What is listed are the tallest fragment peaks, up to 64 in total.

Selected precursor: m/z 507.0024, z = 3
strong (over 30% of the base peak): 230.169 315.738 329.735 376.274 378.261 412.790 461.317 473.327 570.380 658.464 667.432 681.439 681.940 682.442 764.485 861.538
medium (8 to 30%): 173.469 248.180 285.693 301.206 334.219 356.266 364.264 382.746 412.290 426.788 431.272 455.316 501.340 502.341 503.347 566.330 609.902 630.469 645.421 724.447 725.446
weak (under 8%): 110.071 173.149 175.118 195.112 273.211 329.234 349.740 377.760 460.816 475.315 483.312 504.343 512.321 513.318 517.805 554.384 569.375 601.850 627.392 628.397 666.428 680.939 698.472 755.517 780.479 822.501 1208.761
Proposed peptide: [TMT6plex]-AK[TMT6plex]PPPPPK[TMT6plex] (confident, 99%)
PTMs: a TMT 6/10/11-plex tag on the N-terminus, a TMT 6/10/11-plex tag on K2 and a TMT 6/10/11-plex tag on K8
Theoretical neutral mass: 1517.9902 Da
Precursor mass error: -3.2 ppm
Share of listed intensity explained: 56%
Bonds covered: 7 of 7
Order taken from the database: none
Interpreted peaks: 195.112 -> internal PP | 230.169 -> intact tag | 273.211 -> a1 | 285.693 -> y3^2 | 301.206 -> b1 | 329.735 -> b2^2 | 334.219 -> y4^2 | 376.274 -> y1 | 378.261 -> b3^2 | 382.746 -> y5^2 | 426.788 -> b4^2 | 431.272 -> y6^2 | 455.316 -> y2-H2O | 473.327 -> y2 | 475.315 -> b5^2 | 570.380 -> y3 | 609.902 -> y7^2 | 630.469 -> a2 | 658.464 -> b2 | 667.432 -> y4 | 755.517 -> b3 | 764.485 -> y5 | 861.538 -> y6

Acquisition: Derived from Thermochaetoides thermophila. Sample conditions: strain: CGMCC 3.17990; material: mycelium; medium: CCM medium; time: 3 days growth; temperature: 30, 50 and 55 °C mixed in one TMT set; fraction: 6. enzyme=trypsin. Acquisition details: instrument Q Exactive Plus, fragmentation HCD.